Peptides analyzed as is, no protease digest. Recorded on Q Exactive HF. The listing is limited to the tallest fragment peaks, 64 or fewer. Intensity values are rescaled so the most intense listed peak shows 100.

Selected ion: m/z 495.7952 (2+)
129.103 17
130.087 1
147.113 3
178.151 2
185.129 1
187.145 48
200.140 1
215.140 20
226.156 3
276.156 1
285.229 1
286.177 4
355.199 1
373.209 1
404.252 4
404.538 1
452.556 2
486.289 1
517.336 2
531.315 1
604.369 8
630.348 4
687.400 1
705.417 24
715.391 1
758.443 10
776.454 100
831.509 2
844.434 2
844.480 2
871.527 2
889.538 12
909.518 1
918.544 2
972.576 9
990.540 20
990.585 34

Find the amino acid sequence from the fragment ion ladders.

At charge 2+, a precursor m/z of 495.7952 gives a neutral mass of 989.576 Da.

y ladder (C-terminus first), start = water + proton (19.018):
y1 147.113: +128.095 = K
y2 276.156: +129.043 = E
y3 404.252: +128.096 = K
y4 517.336: +113.084 = L/I
y5 604.369: +87.033 = S
y6 705.417: +101.048 = T
y7 776.454: +71.037 = A
y8 889.538: +113.084 = L/I
What is left from the last y ion to MH+: 101.05 = T

b ions read from the N-terminal end; the starting point is a proton (1.007):
b2 215.140: +214.133 = a gap that could be L/I + T
b3 286.177: +71.037 = A
b ion 844.480: +558.303 = an unassigned stretch
Last b ion to whole peptide (MH+, less water): 128.09 = K

Match = TLATSIKEK, mass (calc.) = 989.576 Da. These steps cannot tell L from I.

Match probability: 99%
Fragment assignments: y7 776.45, a2 187.15, prec 990.59, y6 705.42, b2 215.14, y1-H2O 129.10, y8 889.54, y7-H2O 758.44, y5 604.37, b3 286.18, y3 404.25, y1 147.11, y8-H2O 871.53, b8 844.48, y4 517.34, y2 276.16, y1-NH3 130.09, y6-H2O 687.40, internal LATS 373.21, internal LA 185.13